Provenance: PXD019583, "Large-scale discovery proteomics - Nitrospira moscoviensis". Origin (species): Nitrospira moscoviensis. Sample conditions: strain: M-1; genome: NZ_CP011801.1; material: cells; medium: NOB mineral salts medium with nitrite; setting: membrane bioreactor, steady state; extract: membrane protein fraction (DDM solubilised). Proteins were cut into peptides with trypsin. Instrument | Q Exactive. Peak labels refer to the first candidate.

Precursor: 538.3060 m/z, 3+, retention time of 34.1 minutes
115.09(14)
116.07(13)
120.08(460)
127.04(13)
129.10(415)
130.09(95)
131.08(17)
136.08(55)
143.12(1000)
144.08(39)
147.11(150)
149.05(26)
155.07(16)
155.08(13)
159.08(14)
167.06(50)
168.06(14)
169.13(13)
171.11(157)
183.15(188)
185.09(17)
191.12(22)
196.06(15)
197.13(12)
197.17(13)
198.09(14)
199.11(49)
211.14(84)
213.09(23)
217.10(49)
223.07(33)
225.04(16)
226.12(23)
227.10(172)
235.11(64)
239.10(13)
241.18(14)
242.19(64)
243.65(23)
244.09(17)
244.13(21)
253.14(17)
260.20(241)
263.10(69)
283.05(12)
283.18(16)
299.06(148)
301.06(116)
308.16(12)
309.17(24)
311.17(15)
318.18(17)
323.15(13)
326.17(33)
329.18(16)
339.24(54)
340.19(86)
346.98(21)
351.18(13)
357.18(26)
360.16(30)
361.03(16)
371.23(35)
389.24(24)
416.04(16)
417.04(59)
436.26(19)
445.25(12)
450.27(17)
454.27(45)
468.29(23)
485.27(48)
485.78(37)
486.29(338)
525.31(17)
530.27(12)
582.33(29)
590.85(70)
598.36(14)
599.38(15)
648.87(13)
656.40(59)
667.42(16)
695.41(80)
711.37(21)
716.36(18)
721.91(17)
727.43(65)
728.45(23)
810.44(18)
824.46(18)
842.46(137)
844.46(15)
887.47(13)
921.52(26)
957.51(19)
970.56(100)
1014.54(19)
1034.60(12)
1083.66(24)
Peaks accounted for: {"147.11": "y1 +K", "260.20": "y2 +L", "389.24": "y3 +E", "486.29": "y4 +P", "243.65": "y4²⁺", "599.38": "y5 +L", "656.40": "y6 +G", "727.43": "y7 +A", "842.46": "y8 +D", "970.56": "y9 +K", "485.78": "y9²⁺", "1083.66": "y10 +L", "590.85": "y11²⁺ +P", "721.91": "y13²⁺ +FD", "171.11": "b2 +GI", "318.18": "b3 +F", "530.27": "b5 +DP", "957.51": "b9", "1014.54": "b10 +G", "129.10": "y1-H2O", "130.09": "y1-NH3", "242.19": "y2-H2O", "371.23": "y3-H2O", "468.29": "y4-H2O", "824.46": "y8-H2O", "582.33": "y11-NH3²⁺", "143.12": "a2", "183.15": "internal-PL-CO", "185.09": "internal-DP-CO", "199.11": "internal-PE-CO", "211.14": "internal-PL", "213.09": "internal-DP", "227.10": "internal-PE", "235.11": "internal-FD-CO", "244.09": "internal-DAG", "244.13": "internal-KD", "263.10": "internal-FD", "326.17": "internal-DPL", "339.24": "internal-PLK", "340.19": "internal-LPE", "357.18": "internal-DAGL", "360.16": "internal-FDP", "454.27": "internal-DPLK", "525.31": "internal-PLKDA", "120.08": "F immonium"}
Match: GIFDPLKDAGLPELK - 0.99
Formula: C75H121N17O22; Theoretical neutral mass: 1611.8872 Da; Intensity explained: 77%; Bonds covered: 13 of 14; From protein: Small ribosomal subunit protein bS16 (rpsP, A0A0K2GGK0); Organism: Nitrospira moscoviensis; Precursor neutral mass: 1611.896 Da